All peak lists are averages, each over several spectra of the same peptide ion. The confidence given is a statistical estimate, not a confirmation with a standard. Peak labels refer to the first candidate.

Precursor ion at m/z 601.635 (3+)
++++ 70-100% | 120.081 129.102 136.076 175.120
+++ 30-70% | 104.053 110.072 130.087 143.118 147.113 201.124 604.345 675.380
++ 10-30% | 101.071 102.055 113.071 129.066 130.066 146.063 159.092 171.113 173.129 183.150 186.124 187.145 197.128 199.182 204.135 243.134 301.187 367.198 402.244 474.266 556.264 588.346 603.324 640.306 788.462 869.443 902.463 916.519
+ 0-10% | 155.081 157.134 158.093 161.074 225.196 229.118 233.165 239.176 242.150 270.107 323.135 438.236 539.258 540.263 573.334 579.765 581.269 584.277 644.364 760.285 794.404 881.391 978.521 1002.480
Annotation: 147.113 (y(1)+ +K), 204.135 (y(2)+ +G), 367.198 (y(3)+ +Y), 438.236 (y(4)+ +A), 556.264 (b(5)+), 129.102 (y(1)-H2O+), 130.087 (y(1)-NH3+), 186.124 (y(2)-H2O+), 1002.480 (b(9)-H2O+), 104.053 (immonium M), 110.072 (immonium H), 136.076 (immonium Y)
Top candidate: Q[Gln->pyro-Glu]HGIHITSYMTLAYGK (prob. 90%)
Chemical formula: C82H123N21O23S
Share of listed intensity explained: 32%
Protein's organism: Escherichia coli
Residues whose order the peaks leave open: Q1-H5, I6-L12

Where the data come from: Organism: Escherichia coli. Peptide fragmentation: HCD.